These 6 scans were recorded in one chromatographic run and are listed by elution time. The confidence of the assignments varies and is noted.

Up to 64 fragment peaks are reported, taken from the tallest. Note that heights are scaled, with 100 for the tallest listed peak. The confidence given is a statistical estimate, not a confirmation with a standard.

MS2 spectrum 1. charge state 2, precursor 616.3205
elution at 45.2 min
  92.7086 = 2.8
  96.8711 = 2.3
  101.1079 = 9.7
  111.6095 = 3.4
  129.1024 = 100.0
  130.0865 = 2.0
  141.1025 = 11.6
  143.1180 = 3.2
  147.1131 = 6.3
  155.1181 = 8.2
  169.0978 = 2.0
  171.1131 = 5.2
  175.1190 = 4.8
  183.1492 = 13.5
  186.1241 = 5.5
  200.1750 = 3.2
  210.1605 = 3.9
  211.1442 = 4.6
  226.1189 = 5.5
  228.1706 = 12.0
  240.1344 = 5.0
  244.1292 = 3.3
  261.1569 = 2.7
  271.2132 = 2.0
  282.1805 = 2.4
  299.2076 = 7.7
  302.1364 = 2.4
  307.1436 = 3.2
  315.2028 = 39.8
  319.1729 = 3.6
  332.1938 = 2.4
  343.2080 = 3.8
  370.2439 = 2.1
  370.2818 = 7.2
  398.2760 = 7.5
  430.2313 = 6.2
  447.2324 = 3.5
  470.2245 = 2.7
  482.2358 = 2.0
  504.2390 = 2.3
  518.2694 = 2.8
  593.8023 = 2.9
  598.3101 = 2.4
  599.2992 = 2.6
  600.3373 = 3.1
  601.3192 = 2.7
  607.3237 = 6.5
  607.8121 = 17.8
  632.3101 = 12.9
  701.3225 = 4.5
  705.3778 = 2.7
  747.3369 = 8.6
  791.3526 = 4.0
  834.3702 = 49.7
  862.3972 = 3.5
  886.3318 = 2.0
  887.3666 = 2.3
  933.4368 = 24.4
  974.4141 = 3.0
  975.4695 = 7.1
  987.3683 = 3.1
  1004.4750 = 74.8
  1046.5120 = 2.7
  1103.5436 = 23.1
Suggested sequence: KVAVSDNAQGSR (90%)
Monoisotopic mass: 1230.6317 Da
Explained intensity: 52%
Bond coverage: 10 of 11
Order not fixed by the main ion series: G10-S11
Peak assignments: y1 175.1190, y3 319.1729, y4 447.2324, y5 518.2694, y6 632.3101, y7 747.3369, y8 834.3702, y9 933.4368, y10 1004.4750, y11 1103.5436, b2 228.1706, b3 299.2076, b4 398.2760, b6 600.3373, b2-H2O 210.1605, b2-NH3 211.1442, b3-NH3 282.1805, a1 101.1079, a2 200.1750, a3 271.2132, a4 370.2818, p-H2O++ 607.3237, p-NH3++ 607.8121, internal VA-CO 143.1180, internal VA 171.1131, internal VSD 302.1364

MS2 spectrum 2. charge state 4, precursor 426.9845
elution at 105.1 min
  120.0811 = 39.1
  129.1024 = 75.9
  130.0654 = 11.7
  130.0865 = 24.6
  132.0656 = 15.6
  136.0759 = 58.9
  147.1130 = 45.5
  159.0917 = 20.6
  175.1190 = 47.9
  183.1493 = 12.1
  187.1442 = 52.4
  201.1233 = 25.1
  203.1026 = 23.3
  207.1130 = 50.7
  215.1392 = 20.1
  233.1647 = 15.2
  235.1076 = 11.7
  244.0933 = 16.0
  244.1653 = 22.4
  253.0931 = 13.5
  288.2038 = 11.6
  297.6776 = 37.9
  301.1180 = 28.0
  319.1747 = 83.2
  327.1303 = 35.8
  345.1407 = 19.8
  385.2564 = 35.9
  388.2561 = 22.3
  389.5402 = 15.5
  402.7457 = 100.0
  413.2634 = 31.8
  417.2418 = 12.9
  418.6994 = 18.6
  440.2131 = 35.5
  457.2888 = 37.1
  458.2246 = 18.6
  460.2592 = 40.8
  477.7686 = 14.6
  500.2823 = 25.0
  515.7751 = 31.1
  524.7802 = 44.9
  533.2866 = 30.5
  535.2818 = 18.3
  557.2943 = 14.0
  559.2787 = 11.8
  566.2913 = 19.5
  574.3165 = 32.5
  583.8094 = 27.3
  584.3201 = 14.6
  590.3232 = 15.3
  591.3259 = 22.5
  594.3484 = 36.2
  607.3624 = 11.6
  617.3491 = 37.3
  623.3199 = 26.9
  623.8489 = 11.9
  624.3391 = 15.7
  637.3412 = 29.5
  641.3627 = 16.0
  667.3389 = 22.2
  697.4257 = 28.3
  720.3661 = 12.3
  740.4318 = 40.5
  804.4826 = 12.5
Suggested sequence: DQTIVVEDPIHGPKR isolated at M+1 (99%)
Monoisotopic mass: 1702.9002 Da
Explained intensity: 32%
Bond coverage: 10 of 14
Order not fixed by the main ion series: D1-Q2, P9-I10, G12-K14
Peak assignments: y1 175.1190, y4 457.2888, y5 594.3484, y5++ 297.6776, y7 804.4826, y7++ 402.7457, y8++ 460.2592, y9++ 524.7802, y10++ 574.3165, y11++ 623.8489, b2 244.0933, b3 345.1407, b4 458.2246, b5 557.2943, y9-H2O++ 515.7751, b3-H2O 327.1303, b4-H2O 440.2131

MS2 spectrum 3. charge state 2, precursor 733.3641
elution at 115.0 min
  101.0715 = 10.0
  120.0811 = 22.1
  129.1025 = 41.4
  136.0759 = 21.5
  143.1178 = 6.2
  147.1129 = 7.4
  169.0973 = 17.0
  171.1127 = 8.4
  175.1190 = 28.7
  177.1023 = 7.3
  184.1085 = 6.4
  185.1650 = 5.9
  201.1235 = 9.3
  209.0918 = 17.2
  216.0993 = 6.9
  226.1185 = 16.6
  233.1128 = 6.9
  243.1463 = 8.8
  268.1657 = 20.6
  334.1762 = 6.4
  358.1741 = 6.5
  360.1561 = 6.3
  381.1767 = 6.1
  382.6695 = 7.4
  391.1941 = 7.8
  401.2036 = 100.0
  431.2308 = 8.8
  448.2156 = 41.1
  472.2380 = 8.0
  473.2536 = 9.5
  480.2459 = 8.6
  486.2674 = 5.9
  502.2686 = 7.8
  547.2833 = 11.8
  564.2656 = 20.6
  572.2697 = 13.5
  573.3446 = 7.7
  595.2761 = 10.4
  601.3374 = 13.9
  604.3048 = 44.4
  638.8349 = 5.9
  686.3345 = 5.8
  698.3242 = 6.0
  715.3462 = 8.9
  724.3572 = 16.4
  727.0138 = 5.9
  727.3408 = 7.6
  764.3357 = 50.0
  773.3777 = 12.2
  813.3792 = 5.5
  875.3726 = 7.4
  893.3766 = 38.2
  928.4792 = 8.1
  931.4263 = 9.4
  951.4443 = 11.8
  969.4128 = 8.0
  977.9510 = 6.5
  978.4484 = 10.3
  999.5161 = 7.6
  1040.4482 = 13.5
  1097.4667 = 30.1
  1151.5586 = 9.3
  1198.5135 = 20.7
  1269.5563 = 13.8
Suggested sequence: QSVTVEQVN[+0.9840]DAFK (55%); anything else (45%)
Peak assignments: y1 147.1129, y4 480.2459, y5 595.2761, y8 951.4443, y10 1151.5586, b2 216.0993, y1-H2O 129.1025, a1 101.0715, p-H2O++ 724.3572, immonium F 120.0811

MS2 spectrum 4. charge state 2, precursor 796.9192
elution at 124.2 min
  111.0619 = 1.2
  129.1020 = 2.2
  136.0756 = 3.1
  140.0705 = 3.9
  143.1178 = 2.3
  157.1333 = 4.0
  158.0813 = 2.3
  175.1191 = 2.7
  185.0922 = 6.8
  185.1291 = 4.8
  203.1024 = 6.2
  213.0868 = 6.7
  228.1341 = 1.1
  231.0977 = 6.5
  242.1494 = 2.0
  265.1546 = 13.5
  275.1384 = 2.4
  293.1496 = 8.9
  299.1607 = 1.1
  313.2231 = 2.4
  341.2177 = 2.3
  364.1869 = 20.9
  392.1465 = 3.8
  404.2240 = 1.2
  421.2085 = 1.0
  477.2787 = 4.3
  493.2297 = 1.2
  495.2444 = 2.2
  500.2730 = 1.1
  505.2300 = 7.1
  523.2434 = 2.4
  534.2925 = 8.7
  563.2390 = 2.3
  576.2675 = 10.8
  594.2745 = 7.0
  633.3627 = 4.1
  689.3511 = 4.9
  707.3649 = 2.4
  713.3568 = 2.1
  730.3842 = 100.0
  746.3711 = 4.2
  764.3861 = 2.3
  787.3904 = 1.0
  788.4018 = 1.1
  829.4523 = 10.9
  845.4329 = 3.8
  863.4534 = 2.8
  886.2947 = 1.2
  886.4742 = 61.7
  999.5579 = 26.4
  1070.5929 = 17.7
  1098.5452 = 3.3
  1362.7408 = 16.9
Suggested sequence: unidentified

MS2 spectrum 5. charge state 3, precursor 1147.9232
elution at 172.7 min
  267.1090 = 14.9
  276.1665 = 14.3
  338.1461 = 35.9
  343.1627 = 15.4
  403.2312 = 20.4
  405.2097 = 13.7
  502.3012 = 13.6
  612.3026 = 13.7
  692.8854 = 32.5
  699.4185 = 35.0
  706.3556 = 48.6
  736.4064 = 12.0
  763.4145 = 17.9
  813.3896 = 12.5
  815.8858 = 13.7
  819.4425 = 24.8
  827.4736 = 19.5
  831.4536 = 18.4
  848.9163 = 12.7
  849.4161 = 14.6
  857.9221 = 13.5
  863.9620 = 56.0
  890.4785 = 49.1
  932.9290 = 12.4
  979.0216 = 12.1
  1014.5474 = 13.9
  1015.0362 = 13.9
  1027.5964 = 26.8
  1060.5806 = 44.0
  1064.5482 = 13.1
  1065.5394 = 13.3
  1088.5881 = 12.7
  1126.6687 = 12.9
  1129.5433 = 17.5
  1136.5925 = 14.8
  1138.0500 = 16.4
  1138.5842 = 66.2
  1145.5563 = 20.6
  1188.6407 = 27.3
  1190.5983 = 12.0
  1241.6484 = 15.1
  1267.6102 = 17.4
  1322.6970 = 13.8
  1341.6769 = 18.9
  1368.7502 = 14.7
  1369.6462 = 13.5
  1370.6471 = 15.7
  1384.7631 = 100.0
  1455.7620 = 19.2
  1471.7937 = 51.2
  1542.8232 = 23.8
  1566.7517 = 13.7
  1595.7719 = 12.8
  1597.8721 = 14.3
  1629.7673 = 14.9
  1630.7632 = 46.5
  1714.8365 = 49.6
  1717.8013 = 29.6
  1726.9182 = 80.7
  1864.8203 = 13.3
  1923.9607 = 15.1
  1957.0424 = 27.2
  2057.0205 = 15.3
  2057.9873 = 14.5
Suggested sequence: no confident match

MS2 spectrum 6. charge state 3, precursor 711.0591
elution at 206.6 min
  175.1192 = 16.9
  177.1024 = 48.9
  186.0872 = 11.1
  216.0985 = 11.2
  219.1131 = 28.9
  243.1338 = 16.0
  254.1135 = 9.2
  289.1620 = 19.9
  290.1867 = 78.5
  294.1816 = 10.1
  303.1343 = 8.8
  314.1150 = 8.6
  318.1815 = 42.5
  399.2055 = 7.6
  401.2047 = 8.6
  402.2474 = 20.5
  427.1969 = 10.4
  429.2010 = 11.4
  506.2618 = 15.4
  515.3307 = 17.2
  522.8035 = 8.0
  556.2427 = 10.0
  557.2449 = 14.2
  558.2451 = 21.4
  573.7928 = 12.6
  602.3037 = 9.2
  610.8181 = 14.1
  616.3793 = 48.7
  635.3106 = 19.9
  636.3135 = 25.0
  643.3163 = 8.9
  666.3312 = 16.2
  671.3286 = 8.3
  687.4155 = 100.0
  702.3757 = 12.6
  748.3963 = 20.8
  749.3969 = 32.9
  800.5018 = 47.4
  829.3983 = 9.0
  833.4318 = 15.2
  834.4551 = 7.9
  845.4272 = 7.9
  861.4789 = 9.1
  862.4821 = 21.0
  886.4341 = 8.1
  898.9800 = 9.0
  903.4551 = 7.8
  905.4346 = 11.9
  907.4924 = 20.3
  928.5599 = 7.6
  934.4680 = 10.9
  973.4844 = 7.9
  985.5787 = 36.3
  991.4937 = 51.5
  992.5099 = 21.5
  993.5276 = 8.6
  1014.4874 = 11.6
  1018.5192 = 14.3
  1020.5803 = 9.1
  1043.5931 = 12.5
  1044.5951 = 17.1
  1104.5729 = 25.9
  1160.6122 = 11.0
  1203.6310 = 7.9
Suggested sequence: [+57.0215]-FLNSKEELQGQIATLLGGR (60%); anything else (40%)
Peak assignments: y1 175.1192, y3 289.1620, y4 402.2474, y5 515.3307, y6 616.3793, y7 687.4155, y8 800.5018, y9 928.5599, y10 985.5787, y17++ 907.4924, b2 318.1815, b7 905.4346, b8 1018.5192, b9++ 573.7928, b10++ 602.3037, b11++ 666.3312, y17-NH3++ 898.9800, a1 177.1024, a2 290.1867, internal QG 186.0872, internal EL 243.1338

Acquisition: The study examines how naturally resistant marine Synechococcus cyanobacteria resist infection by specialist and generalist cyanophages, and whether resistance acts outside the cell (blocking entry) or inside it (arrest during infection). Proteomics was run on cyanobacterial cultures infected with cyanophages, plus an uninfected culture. Recorded for this sample: organism: Synechococcus; treatment: cyanophage infection. The sample was digested using trypsin. Acquisition details: instrument Q Exactive, fragmentation HCD.